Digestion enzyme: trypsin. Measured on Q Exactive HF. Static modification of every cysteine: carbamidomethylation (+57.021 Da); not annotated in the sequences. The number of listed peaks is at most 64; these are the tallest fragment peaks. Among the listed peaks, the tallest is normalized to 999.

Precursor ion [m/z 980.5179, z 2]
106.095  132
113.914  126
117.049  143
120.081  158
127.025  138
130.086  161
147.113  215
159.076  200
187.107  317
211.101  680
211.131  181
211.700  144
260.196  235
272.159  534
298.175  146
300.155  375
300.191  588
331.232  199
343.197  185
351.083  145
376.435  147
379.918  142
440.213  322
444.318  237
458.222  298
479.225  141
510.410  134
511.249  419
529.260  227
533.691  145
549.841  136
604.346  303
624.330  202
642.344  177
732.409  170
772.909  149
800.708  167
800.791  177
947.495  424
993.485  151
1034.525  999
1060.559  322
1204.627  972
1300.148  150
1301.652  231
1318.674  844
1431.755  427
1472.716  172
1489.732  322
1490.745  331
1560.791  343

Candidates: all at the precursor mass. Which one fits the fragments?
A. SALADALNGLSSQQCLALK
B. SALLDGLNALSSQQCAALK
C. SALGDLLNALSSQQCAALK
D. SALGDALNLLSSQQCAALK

A fits best. Per candidate, the matched b and y ions number 17 for A, 5 for B, 5 for C and 5 for D.

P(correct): 99%
Fragment assignments: 147.11 y1 +K | 260.20 y2 +L | 331.23 y3 +A | 444.32 y4 +L | 604.35 y5 +C | 732.41 y6 +Q | 947.50 y8 +SQ | 1034.53 y9 +S | 1204.63 y11 +GL | 1318.67 y12 +N | 1431.76 y13 +L | 159.08 b2 +SA | 272.16 b3 +L | 343.20 b4 +A | 458.22 b5 +D | 529.26 b6 +A | 642.34 b7 +L | 130.09 y1-NH3 | 1301.65 y12-NH3 | 440.21 b5-H2O | 511.25 b6-H2O | 624.33 b7-H2O | 300.16 int LAD